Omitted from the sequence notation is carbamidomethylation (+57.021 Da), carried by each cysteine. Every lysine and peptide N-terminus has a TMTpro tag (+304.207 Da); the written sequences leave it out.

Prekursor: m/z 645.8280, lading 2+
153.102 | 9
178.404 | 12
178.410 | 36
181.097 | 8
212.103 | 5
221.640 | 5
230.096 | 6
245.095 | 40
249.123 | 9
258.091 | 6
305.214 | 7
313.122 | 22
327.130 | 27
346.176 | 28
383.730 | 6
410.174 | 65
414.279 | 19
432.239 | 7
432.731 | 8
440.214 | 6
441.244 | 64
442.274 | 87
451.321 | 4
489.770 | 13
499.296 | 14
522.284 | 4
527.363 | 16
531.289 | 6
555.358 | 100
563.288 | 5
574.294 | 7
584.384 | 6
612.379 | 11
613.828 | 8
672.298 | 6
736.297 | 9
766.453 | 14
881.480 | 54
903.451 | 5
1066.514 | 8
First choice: HLPNDPM(+15.99)F, 0.99
PTMs: oxidation on M7
Chemical formula: C52[13C]7H88N12[15N]2O16S
Calculated monoisotopic mass: 1289.6399 Da
Precursor error: +1.2 ppm
Explained intensity: 81%
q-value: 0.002
From protein: Citrate synthase, mitochondrial (CS, O75390)
Species: Homo sapiens
Peptide ends: one end was not made by the enzyme
Stretches of unproven order: P3-N4
Peaks accounted for: b(2) at 555.358 | b(1) at 442.274 | y(3) at 410.174 | b(5) 2+ at 441.244 | b(5) at 881.480 | internal-PM(+15.99) at 245.095 | y(3)-CH4SO at 346.176 | internal-PND at 327.130 | y(2) at 313.122 | a(1) at 414.279 | a(2) at 527.363 | b(4) at 766.453 | b(6) 2+ at 489.770 | y(6) at 736.297 | y(2)-CH4SO at 249.123 | parent-CH4SO 2+ at 613.828 | b(5)-NH3 2+ at 432.731 | b(5)-H2O 2+ at 432.239 | cleaved tag at 305.214 | b(4) 2+ at 383.730 | internal-LPND at 440.214 | y(6)-CH4SO at 672.298 | b(7) 2+ at 563.288 | internal-PN at 212.103

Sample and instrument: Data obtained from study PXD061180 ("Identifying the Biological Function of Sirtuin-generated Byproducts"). This sample is of Homo sapiens origin. Recorded for this sample: strain: HCT116; material: cell lysate; extract: soluble fraction after 48-58 °C heat gradient; multiplexed treatments: water control, O-acetyl-ADP-ribose, ADP-ribose, nicotinamide, NAD, AMP (1 mM each). Proteins were subjected to digestion with trypsin. Precursors were fragmented using HCD; instrument: Orbitrap Fusion Lumos.